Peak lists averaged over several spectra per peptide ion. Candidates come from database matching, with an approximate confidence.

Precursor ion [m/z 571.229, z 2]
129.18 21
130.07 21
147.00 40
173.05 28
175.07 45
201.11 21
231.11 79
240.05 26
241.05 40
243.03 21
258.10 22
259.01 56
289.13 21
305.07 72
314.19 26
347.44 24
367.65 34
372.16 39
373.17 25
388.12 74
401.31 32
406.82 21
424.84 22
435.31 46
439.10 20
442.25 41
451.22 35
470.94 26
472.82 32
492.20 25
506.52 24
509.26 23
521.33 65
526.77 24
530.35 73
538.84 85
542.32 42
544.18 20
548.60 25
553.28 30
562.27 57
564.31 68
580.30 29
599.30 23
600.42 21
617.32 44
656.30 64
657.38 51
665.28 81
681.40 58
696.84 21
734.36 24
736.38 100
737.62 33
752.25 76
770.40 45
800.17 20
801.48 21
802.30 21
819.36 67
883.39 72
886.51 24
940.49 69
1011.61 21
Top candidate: EEMATEM(ox)ER
Confidence: leaning
Lower-ranked matches: EEM(ox)ATEMER, doubtful
The peaks do not settle the modification site.
Organism: Escherichia coli
Marked peaks, taking the likeliest candidate: 175.07 (y1), 231.11 (a2), 241.05 (b2-H2O), 259.01 (b2), 372.16 (b3-H2O), 442.25 (y7++), 451.22 (y3), 544.18 (b5-H2O), 580.30 (y4), 681.40 (y5), 734.36 (y6-H2O), 752.25 (y6), 883.39 (y7)

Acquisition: Source species: Escherichia coli. The spectra were recorded with HCD fragmentation. Fragments were measured at unit resolution, so match them within 0.5 m/z.